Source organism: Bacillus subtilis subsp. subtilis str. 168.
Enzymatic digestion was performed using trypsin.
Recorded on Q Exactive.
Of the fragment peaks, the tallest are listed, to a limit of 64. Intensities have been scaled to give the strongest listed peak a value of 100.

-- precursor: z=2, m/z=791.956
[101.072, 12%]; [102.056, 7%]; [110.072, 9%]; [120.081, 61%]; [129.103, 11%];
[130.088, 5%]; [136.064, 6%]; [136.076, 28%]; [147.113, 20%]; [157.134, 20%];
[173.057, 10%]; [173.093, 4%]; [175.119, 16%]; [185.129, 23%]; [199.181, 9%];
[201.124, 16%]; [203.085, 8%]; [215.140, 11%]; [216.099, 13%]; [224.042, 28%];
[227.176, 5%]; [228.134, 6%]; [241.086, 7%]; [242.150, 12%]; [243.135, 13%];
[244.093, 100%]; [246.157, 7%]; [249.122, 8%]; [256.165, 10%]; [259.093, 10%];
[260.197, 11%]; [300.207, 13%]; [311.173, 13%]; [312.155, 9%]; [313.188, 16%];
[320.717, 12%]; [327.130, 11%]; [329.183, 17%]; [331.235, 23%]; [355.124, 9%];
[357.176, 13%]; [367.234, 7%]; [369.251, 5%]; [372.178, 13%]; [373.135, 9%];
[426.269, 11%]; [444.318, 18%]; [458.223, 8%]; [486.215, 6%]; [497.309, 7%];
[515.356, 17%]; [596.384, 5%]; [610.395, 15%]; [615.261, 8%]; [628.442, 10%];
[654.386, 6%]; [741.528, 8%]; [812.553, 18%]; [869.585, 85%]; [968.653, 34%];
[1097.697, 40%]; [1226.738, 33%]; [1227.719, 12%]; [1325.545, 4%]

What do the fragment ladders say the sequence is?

For precursor m/z 791.956 and charge 2+: neutral mass 1581.897 Da.

For the y series, read from the C-terminus and start from water plus a proton (19.018):
y1 147.113: +128.095 = K
y2 260.197: +113.084 = L/I
y3 331.235: +71.038 = A
y4 444.318: +113.083 = L/I
y5 515.356: +71.038 = A
y6 628.442: +113.086 = L/I
y7 741.528: +113.086 = L/I
y8 812.553: +71.025 = A
y9 869.585: +57.032 = G
y10 968.653: +99.068 = V
y11 1097.697: +129.044 = E
y12 1226.738: +129.041 = E
Intact peptide (MH+) less the final y ion: 356.17 = a gap (residues unknown)

Start at 1.007 (a proton) and follow the b series from the N-terminus:
b2 173.057: +172.050 = a gap (could be D + G, in either order)
b3 244.093: +71.036 = A
b4 357.176: +113.083 = L/I
b5 486.215: +129.039 = E
b6 615.261: +129.046 = E

These singly charged ions give only part of the sequence: <172.050>ALEEVGALLALALK. Mass does not tell L from I, so L stands for either.

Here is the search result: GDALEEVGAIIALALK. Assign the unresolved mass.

172.050 = GD (calculated 172.048)
The peptide's calculated mass is 1581.898 Da.

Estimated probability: 99%
Matched peaks:
- 244.093: b3+
- 869.585: y9+
- 1097.697: y11+
- 968.653: y10+
- 1226.738: y12+
- 185.129: int. AL
- 331.235: y3+
- 147.113: y1+
- 157.134: int. AL-CO
- 812.553: y8+
- 444.318: y4+
- 515.356: y5+
- 329.183: a4+
- 357.176: b4+
- 216.099: a3+
- 243.135: int. LE
- 372.178: int. LEE
- 242.150: int. GAI
- 215.140: int. LE-CO
- 129.103: y1-H2O+
- 260.197: y2+
- 628.442: y6+
- 256.165: int. ALA
- 259.093: int. EE
- 173.057: b2+
- 199.181: int. II-CO
- 458.223: a5+
- 615.261: b6+
- 741.528: y7+
- 102.056: imm. E
- 228.134: int. VGA
- 486.215: b5+
- 130.088: y1-NH3+
- 227.176: int. II
- 369.251: int. AIIA